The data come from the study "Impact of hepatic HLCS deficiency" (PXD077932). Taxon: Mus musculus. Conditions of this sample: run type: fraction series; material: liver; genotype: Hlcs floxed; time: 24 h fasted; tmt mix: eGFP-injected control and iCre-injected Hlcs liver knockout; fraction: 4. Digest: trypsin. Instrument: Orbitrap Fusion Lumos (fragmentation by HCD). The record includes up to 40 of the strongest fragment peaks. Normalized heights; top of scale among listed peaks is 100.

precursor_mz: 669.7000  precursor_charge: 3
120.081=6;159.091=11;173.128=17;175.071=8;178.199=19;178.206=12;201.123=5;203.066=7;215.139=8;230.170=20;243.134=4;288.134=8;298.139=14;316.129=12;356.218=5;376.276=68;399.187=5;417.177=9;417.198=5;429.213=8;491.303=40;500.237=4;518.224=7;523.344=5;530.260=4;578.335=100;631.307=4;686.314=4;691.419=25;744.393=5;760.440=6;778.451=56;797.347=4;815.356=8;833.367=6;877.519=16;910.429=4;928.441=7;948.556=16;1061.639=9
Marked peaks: y1 +K(tmt) = 376.276; y2 +D = 491.303; y3 +S = 578.335; y4 +L = 691.419; y5 +S = 778.451; y6 +V = 877.519; y7 +A = 948.556; y8 +L = 1061.639; b2 +DS = 203.066; b4 +IT = 417.198; b7 +TWE = 833.367; y5-H2O = 760.440; b3-H2O = 298.139; b4-H2O = 399.187; b5-H2O = 500.237; b6-H2O = 686.314; b7-H2O = 815.356; b8-H2O = 928.441; a2 = 175.071; int. SI-CO = 173.128; int. SI = 201.123; int. IT = 215.139; int. EI = 243.134; int. TW = 288.134; int. WE = 316.129; int. EIL = 356.218; int. TWE = 417.177; int. WEI = 429.213; int. TTWE = 518.224; int. TWEI = 530.260; immonium W = 159.091; whole tag = 230.170
Sequence: DSITTWEILAVSLSDK(tmt), secure, 99%
Mods: a TMT 6/10/11-plex tag on K16
Mass error: +0.3 ppm
Share of listed intensity explained: 90%
Bond coverage: 11 of 15
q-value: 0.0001
Precursor neutral mass: 2006.078 Da